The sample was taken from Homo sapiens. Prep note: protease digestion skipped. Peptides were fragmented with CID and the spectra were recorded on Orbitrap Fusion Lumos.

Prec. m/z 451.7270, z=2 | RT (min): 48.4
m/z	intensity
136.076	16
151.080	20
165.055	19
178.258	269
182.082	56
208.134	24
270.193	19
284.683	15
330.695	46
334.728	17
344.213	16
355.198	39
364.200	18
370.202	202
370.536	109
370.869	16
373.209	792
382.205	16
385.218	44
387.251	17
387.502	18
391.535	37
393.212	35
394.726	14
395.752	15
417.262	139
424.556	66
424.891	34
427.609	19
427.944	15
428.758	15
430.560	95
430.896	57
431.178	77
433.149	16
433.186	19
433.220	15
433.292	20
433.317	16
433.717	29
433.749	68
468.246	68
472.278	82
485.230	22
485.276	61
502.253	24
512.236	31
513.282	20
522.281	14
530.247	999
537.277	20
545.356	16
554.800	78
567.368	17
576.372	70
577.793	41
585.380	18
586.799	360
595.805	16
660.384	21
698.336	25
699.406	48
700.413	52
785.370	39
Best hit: SDVEVPASV
Confidence in the match: 0.99
Modified residues: none
Elemental formula: C38H63N9O16
Share of listed intensity explained: 45%
Cleavages seen: 4 of 8
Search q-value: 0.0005
Protein's organism: Homo sapiens
Residues the ladder does not order: S1-E4, P6-A7
Fragment matches: 373.209 [y(4)], 472.278 [y(5)], 431.178 [b(4)], 530.247 [b(5)], 698.336 [b(7)], 785.370 [b(8)], 355.198 [y(4)-H2O], 512.236 [b(5)-H2O], 502.253 [a(5)]